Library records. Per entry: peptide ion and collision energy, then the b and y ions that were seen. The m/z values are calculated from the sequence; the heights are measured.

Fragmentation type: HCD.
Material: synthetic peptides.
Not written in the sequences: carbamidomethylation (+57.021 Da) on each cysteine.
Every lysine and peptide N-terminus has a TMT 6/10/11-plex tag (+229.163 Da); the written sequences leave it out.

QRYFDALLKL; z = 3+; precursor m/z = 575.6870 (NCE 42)
120.081[18] "imm(F)",
132.102[3] "y1+",
257.669[14] "b2++",
339.200[2] "b3++",
358.229[7] "b1+",
412.734[4] "b4++",
470.248[100] "b5++",
489.360[45] "y2+",
505.766[20] "b6++",
514.330[3] "b2+",
562.309[18] "b7++",
602.444[31] "y3+",
618.851[7] "b8++",
715.528[9] "y4+",
824.462[2] "b4+",
901.592[4] "y6+",
939.489[18] "b5+",
1010.526[8] "b6+",
1048.660[2] "y7+",
1123.610[7] "b7+",
1236.694[5] "b8+"

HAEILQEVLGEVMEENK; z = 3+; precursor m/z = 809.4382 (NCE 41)
284.158[18] "b3++",
340.700[51] "b4++",
367.229[18] "b1+",
376.276[51] "y1+",
397.242[29] "b5++",
438.266[20] "b2+",
461.271[59] "b6++",
490.319[42] "y2+",
525.793[98] "b7++",
567.309[86] "b3+",
575.327[11] "b8++",
619.361[37] "y3+",
631.869[3] "b9++",
680.393[100] "b4+",
748.404[35] "y4+",
793.477[83] "b5+",
879.444[39] "y5+",
921.536[30] "b6+",
978.513[11] "y6+",
1050.578[35] "b7+",
1107.555[4] "y7+",
1149.646[13] "b8+",
1164.577[15] "y8+",
1262.731[2] "b9+",
1277.661[6] "y9+"

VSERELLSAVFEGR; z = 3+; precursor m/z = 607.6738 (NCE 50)
175.119[62] "y1+",
232.140[100] "y2+",
329.239[39] "b1+",
351.211[19] "b4++",
361.183[12] "y3+",
415.732[15] "b5++",
416.271[26] "b2+",
472.274[13] "b6++",
508.251[23] "y4+",
528.816[12] "b7++",
545.313[33] "b3+",
572.332[36] "b8++",
607.320[14] "y5+",
607.851[15] "b9++",
657.385[6] "b10++",
678.357[15] "y6+",
701.414[3] "b4+",
765.389[30] "y7+",
878.473[13] "y8+",
991.557[7] "y9+",
1120.600[4] "y10+",
1143.657[4] "b8+"

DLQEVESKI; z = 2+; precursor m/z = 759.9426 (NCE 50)
345.197[100] "b1+",
458.281[26] "b2+",
489.360[4] "y2+",
576.392[7] "y3+",
586.340[28] "b3+",
705.434[3] "y4+",
715.382[24] "b4+",
804.503[2] "y5+",
814.451[4] "b5+",
943.493[3] "b6+"

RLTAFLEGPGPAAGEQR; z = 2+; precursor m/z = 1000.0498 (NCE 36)
175.119[53] "y1+",
303.178[70] "y2+",
386.271[33] "b1+",
489.242[7] "y4+",
499.355[3] "b2+",
559.332[5] "b8++",
560.279[8] "y5+",
600.403[3] "b3+",
636.369[16] "b10++",
671.440[7] "b4+",
684.896[2] "b11++",
720.414[20] "b12++",
728.369[10] "y7+",
755.933[7] "b13++",
784.443[8] "b14++",
785.390[3] "y8+",
818.509[11] "b5+",
848.965[9] "b15++",
882.443[19] "y9+",
912.994[20] "b16++",
931.593[11] "b6+",
939.464[100] "y10+",
1060.635[71] "b7+",
1068.507[15] "y11+",
1117.657[20] "b8+",
1181.591[15] "y12+",
1214.709[3] "b9+",
1271.731[13] "b10+",
1328.659[15] "y13+",
1399.696[10] "y14+",
1439.821[6] "b12+",
1500.744[14] "y15+",
1510.858[6] "b13+",
1613.828[21] "y16+",
1696.922[20] "b15+",
1824.981[9] "b16+"

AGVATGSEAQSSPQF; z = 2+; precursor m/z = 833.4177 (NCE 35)
166.086[3] "y1+",
294.145[21] "y2+",
301.207[11] "b1+",
358.229[12] "b2+",
391.198[100] "y3+",
457.297[36] "b3+",
478.230[7] "y4+",
528.334[43] "b4+",
629.382[26] "b5+",
686.403[21] "b6+",
773.435[22] "b7+",
902.478[54] "b8+",
973.515[36] "b9+",
1101.574[34] "b10+",
1188.606[20] "b11+",
1275.638[15] "b12+"

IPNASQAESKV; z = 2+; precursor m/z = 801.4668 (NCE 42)
343.254[100] "b1+",
440.307[2] "b2+",
475.344[17] "y2+",
554.350[8] "b3+",
562.376[45] "y3+",
625.387[5] "b4+",
630.343[1] "y10++",
691.419[21] "y4+",
712.419[4] "b5+",
762.456[26] "y5+",
840.478[5] "b6+",
890.514[10] "y6+",
911.515[2] "b7+",
977.547[12] "y7+",
1040.557[4] "b8+",
1048.584[8] "y8+",
1127.589[1] "b9+",
1162.627[5] "y9+",
1259.679[32] "y10+"

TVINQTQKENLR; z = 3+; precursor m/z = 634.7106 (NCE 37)
175.119[96] "y1+",
288.203[16] "y2+",
331.218[60] "b1+",
402.246[23] "y3+",
430.286[100] "b2+",
531.289[16] "y4+",
543.370[54] "b3+",
657.413[57] "b4+",
680.381[11] "y9++",
736.923[20] "y10++",
750.943[13] "b9++",
785.472[25] "b5+",
786.457[32] "y11++",
807.964[18] "b10++",
864.506[58] "b11++",
886.520[17] "b6+",
888.546[21] "y5+",
1117.653[17] "y7+",
1245.711[11] "y8+",
1359.754[21] "y9+"